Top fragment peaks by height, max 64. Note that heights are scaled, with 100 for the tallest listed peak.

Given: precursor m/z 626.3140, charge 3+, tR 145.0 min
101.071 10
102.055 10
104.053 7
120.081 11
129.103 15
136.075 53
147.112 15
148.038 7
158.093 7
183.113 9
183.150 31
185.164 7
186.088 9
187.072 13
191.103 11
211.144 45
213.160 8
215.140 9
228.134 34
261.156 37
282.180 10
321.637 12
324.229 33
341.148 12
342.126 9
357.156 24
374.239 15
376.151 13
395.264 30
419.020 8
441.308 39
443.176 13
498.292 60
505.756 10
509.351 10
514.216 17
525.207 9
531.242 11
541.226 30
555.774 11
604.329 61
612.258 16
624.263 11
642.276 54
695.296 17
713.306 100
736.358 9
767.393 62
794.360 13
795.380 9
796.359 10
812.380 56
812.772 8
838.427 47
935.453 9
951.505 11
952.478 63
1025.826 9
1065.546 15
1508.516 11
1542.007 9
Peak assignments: 147.112: y1 | 261.156: y2 | 374.239: y3 | 604.329: y5 | 767.393: y6 | 838.427: y7 | 952.478: y8 | 1065.546: y9 | 443.176: b4 | 514.216: b5 | 642.276: b6 | 713.306: b7 | 812.380: b8 | 129.103: y1-H2O | 935.453: y8-NH3 | 624.263: b6-H2O | 695.296: b7-H2O | 794.360: b8-H2O | 158.093: int NA-CO | 185.164: int VI-CO | 186.088: int NA | 187.072: int DA | 213.160: int VI | 228.134: int IN | 541.226: int PEDAQ | 612.258: int PEDAQA | 101.071: imm Q | 102.055: imm E | 136.075: imm Y
Top hit: TPEDAQAVINAYTEINK (99%)
Modified residues: none | Monoisotopic mass: 1875.9214 Da | Intensity explained: 62% | Protein's organism: Homo sapiens | Observed mass: 1875.920 Da | Order taken from the database: T1-D4, T13-E14

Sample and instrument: Taxon: Homo sapiens. Sample conditions: method: Q Exactive, LC-MS/MS. The enzyme used for digestion was trypsin. Fragmentation mode: HCD.